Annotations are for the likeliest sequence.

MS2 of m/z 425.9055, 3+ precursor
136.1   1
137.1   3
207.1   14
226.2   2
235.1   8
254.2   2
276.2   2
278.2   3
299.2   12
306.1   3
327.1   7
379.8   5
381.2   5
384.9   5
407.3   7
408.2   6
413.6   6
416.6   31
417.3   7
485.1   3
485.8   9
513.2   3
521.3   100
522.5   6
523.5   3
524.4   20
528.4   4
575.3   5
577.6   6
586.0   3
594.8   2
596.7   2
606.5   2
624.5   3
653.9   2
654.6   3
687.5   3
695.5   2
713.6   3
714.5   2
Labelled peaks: 379.8 = y7++ | 485.8 = y9++ +LV | 521.3 = y10++ +A | 235.1 = b2 +SF | 306.1 = b3 +A | 575.3 = b6 +LVG | 381.2 = b8++ +GE | 207.1 = a2 | 278.2 = a3
Rank 1: SFALVGGEHSK[+8.0142]K[+8.0142]
Confidence: fair, 70%
Other possibilities: something else (speculative, 30%)
Neutral mass: 1274.695 Da

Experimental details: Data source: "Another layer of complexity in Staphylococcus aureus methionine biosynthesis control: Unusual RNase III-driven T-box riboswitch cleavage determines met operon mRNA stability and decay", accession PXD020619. Taxonomy: Staphylococcus aureus subsp. aureus str. Newman. The digest was prepared with trypsin. Expect fragment mass errors of up to 0.5 m/z.